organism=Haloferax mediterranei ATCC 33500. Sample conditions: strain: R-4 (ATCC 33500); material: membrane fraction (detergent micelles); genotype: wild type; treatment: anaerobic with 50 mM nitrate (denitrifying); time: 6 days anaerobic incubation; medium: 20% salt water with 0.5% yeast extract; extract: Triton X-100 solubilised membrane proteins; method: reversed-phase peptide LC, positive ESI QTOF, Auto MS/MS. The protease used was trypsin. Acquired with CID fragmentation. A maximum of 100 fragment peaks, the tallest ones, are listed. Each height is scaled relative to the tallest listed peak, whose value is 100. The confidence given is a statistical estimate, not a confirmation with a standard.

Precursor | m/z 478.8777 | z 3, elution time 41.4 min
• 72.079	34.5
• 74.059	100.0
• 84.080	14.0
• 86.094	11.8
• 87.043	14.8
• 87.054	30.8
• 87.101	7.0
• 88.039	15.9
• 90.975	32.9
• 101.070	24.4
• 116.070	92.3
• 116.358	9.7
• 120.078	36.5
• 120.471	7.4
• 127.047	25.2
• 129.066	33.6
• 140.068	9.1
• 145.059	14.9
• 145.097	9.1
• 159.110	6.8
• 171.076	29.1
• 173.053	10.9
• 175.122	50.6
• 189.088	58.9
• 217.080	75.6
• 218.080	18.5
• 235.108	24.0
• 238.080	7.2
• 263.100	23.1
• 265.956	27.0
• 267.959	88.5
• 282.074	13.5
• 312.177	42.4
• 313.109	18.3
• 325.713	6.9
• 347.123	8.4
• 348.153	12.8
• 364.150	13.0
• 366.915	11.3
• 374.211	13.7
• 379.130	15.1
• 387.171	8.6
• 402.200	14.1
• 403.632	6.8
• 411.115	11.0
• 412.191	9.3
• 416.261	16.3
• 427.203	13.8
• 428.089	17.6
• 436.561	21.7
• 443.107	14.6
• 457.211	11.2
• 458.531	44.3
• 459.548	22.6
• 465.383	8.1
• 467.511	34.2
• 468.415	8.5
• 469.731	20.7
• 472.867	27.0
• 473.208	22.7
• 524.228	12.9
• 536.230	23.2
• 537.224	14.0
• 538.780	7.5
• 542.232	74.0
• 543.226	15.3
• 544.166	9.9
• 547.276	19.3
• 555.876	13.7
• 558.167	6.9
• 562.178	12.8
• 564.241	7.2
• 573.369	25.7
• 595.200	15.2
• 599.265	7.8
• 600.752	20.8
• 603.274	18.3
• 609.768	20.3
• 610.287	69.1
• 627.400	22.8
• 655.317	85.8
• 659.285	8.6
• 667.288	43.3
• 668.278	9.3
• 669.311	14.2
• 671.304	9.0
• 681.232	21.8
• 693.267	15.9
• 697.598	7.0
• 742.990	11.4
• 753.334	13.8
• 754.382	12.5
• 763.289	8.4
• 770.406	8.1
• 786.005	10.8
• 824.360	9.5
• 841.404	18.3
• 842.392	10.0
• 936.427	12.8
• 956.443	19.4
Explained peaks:
m/z 175.122: y1
m/z 312.177: y2
m/z 427.203: y3
m/z 542.232: y4
m/z 655.317: y5
m/z 754.382: y6
m/z 841.404: y7
m/z 956.443: y8
m/z 536.230: y9++
m/z 609.768: y10++
m/z 667.288: y11++
m/z 217.080: b2
m/z 364.150: b3
m/z 681.232: b6
m/z 524.228: y4-H2O
m/z 763.289: b7-NH3
m/z 189.088: a2
m/z 472.867: p-H2O+++
m/z 473.208: p-NH3+++
m/z 72.079: imm. V
m/z 74.059: imm. T
m/z 86.094: imm. L/I
m/z 88.039: imm. D
m/z 120.078: imm. F
ID: TDFN(deam)DSVIDDHR
Conf.: 0.98
PTMs: deamidation on N4 | Elemental formula: C59H87N17O25 | Calculated mass: 1433.6059 Da | Precursor error: +3.7 ppm | Explained intensity: 38% | Cleavages seen: 11 of 11 | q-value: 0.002 | Protein: PGF-CTERM sorting domain-containing protein (HFX_2459, I3R7D4) | Residues whose order the peaks leave open: none